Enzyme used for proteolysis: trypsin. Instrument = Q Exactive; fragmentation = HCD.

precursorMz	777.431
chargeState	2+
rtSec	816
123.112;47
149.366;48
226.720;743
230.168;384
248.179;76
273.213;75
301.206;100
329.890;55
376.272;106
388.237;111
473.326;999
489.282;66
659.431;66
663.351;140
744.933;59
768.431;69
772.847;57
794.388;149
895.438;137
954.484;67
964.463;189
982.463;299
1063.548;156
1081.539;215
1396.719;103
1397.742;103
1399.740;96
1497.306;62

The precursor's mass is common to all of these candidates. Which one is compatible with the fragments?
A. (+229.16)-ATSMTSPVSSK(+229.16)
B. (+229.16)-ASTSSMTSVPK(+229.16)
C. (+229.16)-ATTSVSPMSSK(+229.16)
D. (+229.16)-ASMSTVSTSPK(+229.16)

(B)

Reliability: high
Peak annotations: 376.272 y1 +K(+229.16), 473.326 y2 +P, 659.431 y4 +SV, 301.206 b1 +(+229.16)-A, 388.237 b2 +S, 489.282 b3 +T, 663.351 b5 +SS, 794.388 b6 +M, 895.438 b7 +T, 982.463 b8 +S, 1081.539 b9 +V, 964.463 b8-H2O, 1063.548 b9-H2O, 273.213 a1, 954.484 a8, 768.431 precursor-H2O²⁺, 230.168 whole tag